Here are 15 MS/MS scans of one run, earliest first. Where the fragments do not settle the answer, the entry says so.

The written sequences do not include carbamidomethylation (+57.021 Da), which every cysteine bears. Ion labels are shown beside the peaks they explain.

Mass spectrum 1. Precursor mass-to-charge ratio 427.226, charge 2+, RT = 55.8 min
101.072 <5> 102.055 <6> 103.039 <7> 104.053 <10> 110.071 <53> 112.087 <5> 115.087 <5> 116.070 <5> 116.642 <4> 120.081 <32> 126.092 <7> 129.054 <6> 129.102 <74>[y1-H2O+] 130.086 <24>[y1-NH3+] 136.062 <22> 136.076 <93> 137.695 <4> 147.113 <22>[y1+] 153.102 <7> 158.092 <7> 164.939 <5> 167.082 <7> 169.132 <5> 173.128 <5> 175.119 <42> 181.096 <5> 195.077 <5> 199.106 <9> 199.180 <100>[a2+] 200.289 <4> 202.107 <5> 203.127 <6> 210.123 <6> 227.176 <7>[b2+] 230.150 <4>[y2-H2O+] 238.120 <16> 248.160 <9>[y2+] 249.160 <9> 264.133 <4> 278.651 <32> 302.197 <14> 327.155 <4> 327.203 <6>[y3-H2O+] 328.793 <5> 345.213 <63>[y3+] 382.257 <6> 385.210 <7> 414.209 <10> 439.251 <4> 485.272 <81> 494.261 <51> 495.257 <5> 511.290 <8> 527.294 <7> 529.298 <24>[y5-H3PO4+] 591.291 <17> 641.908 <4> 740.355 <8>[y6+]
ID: IITT(ph)PTK (confidence 50%); alternatively IIT(ph)TPTK (confidence 45%)

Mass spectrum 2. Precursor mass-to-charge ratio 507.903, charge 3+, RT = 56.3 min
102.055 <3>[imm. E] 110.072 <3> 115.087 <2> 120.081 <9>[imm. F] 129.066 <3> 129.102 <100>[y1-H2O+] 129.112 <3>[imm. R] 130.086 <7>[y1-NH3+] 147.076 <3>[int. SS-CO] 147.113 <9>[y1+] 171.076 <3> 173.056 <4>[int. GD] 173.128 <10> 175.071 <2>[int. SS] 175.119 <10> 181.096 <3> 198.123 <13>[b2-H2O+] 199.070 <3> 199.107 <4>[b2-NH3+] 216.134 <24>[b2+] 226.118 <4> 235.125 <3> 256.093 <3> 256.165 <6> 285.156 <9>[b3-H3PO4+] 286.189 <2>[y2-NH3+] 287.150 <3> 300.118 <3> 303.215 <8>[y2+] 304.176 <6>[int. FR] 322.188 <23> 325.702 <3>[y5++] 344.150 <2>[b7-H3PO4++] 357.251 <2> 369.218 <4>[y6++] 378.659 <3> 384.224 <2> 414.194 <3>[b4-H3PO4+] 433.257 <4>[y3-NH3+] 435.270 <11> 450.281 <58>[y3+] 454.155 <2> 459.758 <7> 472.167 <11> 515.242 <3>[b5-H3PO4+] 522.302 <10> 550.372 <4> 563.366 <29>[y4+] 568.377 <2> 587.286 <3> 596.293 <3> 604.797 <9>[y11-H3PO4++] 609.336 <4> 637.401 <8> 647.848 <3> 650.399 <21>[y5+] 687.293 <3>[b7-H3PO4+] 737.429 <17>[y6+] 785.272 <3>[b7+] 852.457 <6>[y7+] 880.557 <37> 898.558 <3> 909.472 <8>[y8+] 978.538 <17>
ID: SKS(ph)ETGDSSIFRK (confidence 95%)

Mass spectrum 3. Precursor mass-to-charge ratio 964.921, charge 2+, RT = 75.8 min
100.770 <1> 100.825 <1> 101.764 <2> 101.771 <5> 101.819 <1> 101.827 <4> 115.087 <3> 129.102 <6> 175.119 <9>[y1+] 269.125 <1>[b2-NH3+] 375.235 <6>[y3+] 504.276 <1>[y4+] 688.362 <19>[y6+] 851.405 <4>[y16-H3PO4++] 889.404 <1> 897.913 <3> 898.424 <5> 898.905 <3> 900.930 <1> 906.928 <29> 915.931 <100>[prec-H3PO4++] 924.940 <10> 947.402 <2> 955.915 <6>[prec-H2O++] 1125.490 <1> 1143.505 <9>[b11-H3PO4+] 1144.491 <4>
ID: ERESSANNSVS(ph)PSESLR (confidence 65%); alternatively ERESSANNS(ph)VSPSESLR (confidence 10%); alternatively ERESS(ph)ANNSVSPSESLR (confidence 10%); alternatively ERES(ph)SANNSVSPSESLR (confidence 5%)

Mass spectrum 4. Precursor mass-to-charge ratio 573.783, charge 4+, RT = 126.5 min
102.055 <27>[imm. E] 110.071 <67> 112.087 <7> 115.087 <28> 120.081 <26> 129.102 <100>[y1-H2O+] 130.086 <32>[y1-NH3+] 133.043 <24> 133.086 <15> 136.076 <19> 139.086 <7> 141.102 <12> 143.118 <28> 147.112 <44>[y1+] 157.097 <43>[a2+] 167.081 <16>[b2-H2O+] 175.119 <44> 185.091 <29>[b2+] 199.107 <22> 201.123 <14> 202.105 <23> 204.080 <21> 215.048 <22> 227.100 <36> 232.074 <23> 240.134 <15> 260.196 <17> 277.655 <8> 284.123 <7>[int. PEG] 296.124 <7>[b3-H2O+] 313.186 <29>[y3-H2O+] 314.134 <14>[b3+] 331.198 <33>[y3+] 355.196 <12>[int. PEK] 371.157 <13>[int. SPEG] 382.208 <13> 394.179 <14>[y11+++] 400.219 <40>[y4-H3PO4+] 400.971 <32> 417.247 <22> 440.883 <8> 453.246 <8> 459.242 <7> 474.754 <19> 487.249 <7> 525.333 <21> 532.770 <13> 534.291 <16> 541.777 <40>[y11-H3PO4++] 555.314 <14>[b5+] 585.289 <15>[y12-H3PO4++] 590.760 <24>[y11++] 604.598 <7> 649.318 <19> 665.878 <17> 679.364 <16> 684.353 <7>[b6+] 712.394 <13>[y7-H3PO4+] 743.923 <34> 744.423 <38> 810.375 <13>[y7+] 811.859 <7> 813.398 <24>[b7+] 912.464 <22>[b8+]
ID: SPEKIEEVLSPEGSPSKS(ph)PSK (confidence 90%)

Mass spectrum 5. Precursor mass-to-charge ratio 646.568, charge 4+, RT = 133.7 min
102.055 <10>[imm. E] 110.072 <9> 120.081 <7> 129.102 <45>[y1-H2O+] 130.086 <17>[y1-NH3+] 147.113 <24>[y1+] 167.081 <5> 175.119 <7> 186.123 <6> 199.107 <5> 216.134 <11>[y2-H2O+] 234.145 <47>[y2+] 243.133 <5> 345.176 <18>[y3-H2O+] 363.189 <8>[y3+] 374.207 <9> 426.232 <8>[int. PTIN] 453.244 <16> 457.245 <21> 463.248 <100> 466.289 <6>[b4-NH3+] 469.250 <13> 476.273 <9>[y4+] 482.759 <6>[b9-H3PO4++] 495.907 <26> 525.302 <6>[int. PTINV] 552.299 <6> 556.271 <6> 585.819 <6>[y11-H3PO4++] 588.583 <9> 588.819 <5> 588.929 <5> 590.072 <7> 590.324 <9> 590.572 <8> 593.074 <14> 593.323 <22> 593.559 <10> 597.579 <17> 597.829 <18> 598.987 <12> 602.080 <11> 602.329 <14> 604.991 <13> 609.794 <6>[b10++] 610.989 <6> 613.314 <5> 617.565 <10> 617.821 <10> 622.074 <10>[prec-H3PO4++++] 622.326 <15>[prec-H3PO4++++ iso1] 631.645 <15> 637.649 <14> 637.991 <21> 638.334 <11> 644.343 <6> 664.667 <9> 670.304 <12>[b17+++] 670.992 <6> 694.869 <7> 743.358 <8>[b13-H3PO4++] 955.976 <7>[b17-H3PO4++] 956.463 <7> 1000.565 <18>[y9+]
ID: RGRLPNNSS(ph)RPST(ph)PTINVLESK (confidence 30%); alternatively RGRLPNNS(ph)SRPST(ph)PTINVLESK (confidence 25%); alternatively RGRLPNNSS(ph)RPS(ph)TPTINVLESK (confidence 20%); alternatively RGRLPNNS(ph)SRPS(ph)TPTINVLESK (confidence 15%)

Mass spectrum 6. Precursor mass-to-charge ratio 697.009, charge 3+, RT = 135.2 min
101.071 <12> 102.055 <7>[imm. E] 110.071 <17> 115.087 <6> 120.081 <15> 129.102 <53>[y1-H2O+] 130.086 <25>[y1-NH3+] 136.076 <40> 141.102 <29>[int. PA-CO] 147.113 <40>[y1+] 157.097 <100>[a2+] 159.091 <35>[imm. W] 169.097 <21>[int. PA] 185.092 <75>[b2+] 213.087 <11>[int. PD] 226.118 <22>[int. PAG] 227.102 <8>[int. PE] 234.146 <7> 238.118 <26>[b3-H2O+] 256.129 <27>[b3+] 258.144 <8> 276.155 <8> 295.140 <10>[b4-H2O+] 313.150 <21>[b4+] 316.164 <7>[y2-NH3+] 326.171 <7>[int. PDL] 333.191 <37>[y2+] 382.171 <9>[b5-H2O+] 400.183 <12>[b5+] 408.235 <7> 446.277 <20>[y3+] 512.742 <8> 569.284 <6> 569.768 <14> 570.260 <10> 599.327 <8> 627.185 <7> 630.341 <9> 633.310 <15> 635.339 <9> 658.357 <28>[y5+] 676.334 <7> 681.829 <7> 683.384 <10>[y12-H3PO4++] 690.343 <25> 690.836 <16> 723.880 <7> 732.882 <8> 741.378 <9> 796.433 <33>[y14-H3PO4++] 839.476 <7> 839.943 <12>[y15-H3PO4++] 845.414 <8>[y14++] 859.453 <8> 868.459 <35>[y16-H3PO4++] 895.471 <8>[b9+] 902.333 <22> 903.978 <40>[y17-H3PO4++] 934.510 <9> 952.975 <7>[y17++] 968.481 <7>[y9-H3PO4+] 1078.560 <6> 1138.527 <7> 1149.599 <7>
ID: SPAGSPELRKPSGS(ph)PDLWK (confidence 65%); alternatively SPAGSPELRKPS(ph)GSPDLWK (confidence 35%)

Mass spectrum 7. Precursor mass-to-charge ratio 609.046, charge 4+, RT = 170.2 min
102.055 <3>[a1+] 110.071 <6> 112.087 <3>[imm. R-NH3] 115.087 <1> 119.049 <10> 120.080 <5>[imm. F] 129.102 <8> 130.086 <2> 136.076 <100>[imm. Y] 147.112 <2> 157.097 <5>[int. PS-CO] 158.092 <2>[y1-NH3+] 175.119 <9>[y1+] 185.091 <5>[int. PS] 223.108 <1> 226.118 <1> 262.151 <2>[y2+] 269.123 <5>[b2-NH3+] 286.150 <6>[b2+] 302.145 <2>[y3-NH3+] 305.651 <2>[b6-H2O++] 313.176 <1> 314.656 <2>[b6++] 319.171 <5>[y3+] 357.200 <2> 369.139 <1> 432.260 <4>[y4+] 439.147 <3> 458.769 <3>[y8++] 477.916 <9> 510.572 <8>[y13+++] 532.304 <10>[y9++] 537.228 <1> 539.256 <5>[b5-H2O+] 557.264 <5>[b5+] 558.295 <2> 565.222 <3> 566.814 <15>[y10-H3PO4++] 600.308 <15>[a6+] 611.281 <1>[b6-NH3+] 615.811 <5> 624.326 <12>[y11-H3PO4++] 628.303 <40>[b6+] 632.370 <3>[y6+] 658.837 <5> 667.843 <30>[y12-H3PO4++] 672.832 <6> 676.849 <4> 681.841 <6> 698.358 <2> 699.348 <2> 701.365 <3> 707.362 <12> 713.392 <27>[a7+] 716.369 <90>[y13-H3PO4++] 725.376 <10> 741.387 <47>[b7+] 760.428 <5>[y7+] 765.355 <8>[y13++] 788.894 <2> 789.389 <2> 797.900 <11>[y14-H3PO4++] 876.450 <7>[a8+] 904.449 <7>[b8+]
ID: ERPSSAIYPSDS(ph)FRQSLLGSR (confidence 99%)

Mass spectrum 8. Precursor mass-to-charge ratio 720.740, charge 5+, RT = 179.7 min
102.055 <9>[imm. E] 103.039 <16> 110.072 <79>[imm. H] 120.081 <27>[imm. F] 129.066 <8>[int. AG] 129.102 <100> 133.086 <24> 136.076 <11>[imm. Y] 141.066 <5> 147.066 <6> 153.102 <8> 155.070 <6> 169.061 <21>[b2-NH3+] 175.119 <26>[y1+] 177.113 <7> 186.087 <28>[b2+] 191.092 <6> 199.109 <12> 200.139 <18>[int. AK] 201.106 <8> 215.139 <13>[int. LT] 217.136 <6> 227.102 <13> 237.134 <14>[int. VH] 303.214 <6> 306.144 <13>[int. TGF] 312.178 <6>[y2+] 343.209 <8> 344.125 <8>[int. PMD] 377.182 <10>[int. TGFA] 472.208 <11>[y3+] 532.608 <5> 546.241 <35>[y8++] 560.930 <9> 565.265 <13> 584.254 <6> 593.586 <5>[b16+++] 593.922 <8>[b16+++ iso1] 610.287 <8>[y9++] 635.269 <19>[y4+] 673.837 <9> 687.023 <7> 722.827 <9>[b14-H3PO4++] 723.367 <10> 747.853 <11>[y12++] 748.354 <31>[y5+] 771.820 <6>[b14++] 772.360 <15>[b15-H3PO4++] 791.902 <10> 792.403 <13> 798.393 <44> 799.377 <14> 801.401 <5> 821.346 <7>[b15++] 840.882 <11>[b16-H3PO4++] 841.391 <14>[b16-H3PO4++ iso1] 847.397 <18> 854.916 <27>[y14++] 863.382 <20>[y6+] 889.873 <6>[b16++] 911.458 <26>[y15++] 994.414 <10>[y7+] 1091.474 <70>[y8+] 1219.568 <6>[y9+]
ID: GQES(ph)PLKKS(ph)PSAGDVHILTGFAKPMDIYCHR (confidence 70%); alternatively GQES(ph)PLKKSPS(ph)AGDVHILTGFAKPMDIYCHR (confidence 15%); alternatively GQESPLKKS(ph)PS(ph)AGDVHILTGFAKPMDIYCHR (confidence 10%)

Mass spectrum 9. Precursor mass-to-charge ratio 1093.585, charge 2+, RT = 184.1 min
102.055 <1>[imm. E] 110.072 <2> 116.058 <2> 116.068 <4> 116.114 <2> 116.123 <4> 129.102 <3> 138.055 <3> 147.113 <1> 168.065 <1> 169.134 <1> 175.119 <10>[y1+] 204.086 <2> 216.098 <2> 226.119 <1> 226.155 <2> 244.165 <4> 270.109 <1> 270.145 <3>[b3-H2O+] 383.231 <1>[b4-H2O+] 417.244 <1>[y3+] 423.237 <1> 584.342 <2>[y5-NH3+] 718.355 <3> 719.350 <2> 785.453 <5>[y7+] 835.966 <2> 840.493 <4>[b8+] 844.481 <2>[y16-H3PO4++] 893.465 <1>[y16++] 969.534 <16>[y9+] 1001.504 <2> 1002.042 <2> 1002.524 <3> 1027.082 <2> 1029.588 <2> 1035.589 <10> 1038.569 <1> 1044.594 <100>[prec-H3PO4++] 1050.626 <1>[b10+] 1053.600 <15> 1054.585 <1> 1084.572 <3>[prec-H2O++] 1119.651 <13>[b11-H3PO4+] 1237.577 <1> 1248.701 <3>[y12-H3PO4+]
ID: ISSLPVSRPIS(ph)PSPSAILER (confidence 90%)

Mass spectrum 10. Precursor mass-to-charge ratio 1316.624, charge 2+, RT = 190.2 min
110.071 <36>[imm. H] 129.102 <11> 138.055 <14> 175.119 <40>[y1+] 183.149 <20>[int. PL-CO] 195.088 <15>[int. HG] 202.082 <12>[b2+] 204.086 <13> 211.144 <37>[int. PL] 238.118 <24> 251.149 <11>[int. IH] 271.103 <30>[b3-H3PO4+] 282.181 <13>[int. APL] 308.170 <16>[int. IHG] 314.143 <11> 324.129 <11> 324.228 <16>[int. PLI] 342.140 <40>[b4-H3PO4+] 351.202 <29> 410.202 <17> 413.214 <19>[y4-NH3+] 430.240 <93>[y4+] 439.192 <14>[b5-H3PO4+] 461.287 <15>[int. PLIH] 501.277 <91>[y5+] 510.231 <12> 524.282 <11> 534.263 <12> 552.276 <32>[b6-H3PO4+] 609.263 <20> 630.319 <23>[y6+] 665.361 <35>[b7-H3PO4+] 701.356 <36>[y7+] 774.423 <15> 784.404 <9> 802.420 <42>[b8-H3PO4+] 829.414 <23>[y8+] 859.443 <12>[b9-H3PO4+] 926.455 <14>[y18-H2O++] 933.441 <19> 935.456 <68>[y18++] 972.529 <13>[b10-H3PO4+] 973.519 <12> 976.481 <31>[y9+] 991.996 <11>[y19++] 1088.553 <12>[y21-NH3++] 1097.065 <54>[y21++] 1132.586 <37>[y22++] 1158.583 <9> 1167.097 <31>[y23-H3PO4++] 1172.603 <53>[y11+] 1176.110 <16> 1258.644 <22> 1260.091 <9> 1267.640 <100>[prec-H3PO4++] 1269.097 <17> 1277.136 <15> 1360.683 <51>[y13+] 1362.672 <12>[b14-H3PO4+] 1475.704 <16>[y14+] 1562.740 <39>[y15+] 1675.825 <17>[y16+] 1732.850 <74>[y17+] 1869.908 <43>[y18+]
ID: SNS(ph)APLIHGLSDTSPVFQAEAPSAR (confidence 98%)

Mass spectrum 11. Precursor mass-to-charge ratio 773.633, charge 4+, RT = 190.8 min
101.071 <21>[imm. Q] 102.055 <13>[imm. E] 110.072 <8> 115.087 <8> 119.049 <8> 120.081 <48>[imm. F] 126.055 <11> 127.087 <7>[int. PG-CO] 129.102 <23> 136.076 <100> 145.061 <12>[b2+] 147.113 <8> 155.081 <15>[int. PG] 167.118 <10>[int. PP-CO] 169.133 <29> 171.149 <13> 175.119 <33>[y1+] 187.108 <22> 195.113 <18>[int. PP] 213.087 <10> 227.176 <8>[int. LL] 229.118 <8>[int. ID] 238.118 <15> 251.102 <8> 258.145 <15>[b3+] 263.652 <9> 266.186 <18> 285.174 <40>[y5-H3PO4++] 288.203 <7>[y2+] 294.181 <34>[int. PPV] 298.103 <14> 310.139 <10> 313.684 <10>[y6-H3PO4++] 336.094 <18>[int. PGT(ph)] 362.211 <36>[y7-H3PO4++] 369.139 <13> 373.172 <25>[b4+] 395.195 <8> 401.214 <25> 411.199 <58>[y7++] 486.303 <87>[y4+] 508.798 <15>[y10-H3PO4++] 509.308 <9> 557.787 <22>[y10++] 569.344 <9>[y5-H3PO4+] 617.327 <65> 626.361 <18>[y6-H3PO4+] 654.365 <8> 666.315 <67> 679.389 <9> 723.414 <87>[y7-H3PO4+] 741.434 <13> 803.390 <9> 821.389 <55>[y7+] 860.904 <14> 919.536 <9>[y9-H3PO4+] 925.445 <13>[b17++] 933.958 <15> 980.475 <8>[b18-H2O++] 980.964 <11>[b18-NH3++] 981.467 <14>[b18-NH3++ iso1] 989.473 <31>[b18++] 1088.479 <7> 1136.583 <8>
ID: SGIDFGSLLKKDNEESEQPPVPGT(ph)PTLR (confidence 90%)

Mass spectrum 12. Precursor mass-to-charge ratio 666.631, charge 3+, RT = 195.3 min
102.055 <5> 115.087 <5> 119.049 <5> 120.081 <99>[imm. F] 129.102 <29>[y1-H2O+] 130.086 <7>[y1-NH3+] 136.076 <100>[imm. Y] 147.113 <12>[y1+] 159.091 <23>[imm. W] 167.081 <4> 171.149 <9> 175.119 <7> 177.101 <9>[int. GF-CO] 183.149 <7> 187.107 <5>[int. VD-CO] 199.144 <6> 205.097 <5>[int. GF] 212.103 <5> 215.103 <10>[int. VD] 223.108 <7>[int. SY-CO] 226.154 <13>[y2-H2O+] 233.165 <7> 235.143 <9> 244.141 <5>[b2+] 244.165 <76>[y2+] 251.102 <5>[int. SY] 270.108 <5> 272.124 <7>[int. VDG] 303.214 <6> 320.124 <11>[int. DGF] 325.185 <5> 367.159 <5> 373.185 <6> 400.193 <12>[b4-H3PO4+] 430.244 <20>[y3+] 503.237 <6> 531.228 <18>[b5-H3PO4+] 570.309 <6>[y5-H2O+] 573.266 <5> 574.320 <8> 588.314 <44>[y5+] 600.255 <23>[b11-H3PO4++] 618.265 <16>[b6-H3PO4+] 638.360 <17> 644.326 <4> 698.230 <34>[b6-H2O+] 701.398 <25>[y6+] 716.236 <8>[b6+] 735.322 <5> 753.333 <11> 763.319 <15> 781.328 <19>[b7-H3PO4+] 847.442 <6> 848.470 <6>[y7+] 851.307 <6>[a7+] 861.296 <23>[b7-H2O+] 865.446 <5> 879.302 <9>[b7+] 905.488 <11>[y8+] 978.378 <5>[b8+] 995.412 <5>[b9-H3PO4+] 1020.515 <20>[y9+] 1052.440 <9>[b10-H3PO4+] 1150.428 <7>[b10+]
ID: RSSS(ph)MSYVDGFIGTWPK (confidence 50%); alternatively RSS(ph)SMSYVDGFIGTWPK (confidence 45%); alternatively RS(ph)SSMSYVDGFIGTWPK (confidence 5%)

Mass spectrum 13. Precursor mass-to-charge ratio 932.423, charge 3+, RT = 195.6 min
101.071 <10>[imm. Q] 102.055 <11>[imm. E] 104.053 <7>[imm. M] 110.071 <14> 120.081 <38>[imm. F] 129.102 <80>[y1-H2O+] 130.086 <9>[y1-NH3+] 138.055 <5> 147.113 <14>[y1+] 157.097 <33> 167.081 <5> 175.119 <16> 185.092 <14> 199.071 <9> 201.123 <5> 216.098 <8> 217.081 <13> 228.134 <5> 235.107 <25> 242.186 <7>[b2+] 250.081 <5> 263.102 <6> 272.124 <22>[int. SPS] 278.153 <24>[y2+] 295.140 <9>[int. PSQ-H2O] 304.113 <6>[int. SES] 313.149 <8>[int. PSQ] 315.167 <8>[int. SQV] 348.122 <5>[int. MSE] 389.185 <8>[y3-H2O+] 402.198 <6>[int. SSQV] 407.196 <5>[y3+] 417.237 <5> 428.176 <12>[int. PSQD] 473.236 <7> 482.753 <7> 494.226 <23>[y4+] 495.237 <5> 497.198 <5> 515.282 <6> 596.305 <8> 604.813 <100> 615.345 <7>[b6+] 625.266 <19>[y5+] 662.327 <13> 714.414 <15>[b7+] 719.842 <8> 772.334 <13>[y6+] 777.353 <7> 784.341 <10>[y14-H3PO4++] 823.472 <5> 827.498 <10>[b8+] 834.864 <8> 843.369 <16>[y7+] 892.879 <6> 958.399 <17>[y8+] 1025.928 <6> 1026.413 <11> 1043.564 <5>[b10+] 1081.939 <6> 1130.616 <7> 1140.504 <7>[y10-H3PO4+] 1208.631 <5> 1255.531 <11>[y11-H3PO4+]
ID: LKASSQVLSESPSQDS(ph)LDAFMSEMK (confidence 90%); alternatively LKASSQVLSESPS(ph)QDSLDAFMSEMK (confidence 5%)

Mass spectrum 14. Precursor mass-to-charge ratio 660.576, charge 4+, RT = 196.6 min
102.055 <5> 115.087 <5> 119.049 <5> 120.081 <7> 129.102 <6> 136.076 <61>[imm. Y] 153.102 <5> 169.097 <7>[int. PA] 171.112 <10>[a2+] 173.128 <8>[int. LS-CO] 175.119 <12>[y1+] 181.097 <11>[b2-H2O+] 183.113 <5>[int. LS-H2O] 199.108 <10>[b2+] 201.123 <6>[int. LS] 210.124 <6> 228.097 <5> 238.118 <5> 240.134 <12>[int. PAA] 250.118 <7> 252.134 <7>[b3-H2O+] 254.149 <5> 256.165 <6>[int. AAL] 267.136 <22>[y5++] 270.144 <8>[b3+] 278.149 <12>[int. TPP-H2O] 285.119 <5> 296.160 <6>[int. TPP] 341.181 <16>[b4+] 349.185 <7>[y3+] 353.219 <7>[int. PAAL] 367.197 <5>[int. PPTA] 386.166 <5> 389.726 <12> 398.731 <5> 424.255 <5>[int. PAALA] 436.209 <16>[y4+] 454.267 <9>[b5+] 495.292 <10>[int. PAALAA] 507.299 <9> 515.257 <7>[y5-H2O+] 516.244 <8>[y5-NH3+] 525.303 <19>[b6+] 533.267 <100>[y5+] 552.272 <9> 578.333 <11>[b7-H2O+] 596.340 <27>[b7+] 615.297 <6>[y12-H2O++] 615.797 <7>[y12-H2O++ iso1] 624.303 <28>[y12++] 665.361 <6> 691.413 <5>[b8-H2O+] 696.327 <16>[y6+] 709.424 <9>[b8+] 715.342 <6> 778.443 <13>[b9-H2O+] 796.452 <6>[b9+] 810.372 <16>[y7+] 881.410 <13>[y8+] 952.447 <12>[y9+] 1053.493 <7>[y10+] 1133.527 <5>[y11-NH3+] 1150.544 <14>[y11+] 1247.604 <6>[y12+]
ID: TPAALAALSLTGS(ph)GTPPTAANYPSSSR (confidence 40%); alternatively TPAALAALSLTGSGT(ph)PPTAANYPSSSR (confidence 35%); alternatively TPAALAALSLT(ph)GSGTPPTAANYPSSSR (confidence 20%); alternatively TPAALAALS(ph)LTGSGTPPTAANYPSSSR (confidence 5%)

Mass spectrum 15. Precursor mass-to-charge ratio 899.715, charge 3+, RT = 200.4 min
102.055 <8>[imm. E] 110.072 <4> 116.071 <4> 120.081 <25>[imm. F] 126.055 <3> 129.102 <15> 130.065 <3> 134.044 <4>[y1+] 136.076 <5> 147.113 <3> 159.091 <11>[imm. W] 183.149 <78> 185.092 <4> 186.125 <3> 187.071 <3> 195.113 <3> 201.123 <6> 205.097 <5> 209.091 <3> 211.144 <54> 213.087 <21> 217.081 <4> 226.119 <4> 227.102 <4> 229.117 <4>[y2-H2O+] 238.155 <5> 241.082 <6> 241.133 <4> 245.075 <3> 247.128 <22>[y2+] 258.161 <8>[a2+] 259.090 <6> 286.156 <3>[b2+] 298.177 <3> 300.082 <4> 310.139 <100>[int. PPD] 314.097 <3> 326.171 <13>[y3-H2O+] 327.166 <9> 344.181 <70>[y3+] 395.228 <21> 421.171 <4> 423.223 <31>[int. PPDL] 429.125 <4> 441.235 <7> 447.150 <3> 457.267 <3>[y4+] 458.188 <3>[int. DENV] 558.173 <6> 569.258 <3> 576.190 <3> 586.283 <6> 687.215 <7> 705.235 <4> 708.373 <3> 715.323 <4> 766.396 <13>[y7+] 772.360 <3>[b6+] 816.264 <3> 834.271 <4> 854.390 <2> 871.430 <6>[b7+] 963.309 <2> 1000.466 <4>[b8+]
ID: WVKDENVEFDS(ph)DEEEPPDLPLD (confidence 90%)

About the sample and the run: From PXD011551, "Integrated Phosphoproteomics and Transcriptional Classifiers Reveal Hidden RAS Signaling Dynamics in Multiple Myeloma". Species of origin: Homo sapiens. Recorded for this sample: health: multiple myeloma; strain: AMO-1; extract: phosphopeptide enrichment (Fe3+-IMAC). The sample was digested using trypsin. Fragment spectra were generated by HCD and measured on Q Exactive Plus.